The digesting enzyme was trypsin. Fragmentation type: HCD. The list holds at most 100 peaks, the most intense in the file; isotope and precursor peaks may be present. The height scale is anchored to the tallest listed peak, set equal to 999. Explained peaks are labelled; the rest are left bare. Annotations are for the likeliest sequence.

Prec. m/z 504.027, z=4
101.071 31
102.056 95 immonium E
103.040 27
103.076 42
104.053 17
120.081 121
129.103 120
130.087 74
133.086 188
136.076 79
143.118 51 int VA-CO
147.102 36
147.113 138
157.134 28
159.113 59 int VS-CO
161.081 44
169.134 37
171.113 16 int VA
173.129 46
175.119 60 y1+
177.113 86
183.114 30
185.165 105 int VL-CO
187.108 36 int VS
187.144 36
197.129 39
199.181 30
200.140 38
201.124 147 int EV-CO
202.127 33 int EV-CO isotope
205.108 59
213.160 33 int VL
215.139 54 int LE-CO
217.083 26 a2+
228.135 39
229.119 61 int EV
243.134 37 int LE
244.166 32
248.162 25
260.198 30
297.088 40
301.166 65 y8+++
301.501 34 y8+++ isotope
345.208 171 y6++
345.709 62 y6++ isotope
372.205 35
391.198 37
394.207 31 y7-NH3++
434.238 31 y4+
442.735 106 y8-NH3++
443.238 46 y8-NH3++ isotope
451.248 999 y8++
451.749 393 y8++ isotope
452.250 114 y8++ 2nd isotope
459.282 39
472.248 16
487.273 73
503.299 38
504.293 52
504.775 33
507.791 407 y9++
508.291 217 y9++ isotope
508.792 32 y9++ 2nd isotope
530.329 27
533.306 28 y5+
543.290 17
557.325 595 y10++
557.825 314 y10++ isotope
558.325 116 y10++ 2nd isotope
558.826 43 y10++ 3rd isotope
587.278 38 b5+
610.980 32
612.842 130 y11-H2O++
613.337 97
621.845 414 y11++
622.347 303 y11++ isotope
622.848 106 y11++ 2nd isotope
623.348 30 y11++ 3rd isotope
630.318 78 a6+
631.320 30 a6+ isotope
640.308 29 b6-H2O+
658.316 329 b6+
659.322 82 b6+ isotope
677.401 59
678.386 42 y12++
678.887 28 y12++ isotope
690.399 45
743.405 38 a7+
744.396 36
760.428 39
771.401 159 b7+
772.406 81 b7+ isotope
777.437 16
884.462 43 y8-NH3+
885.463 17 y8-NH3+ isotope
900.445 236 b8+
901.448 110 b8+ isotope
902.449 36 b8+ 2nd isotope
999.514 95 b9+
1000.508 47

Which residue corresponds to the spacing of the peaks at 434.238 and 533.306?
Difference 99.068, in line with valine (V) (residue mass 99.068).

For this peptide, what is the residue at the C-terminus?
R (arginine).

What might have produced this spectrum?
DERVSALEVLPDRVATSR
Match confidence: 0.99
Competing matches: none in contention

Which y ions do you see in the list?
y1, y4, y5, y6, y8, y9, y10, y11 and y12.

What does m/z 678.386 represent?
The identity of the m/z 678.386 peak is y12++: the last 12 residues (LEVLPDRVATSR), charge 2+.

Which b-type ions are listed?
b5, b6, b7, b8 and b9.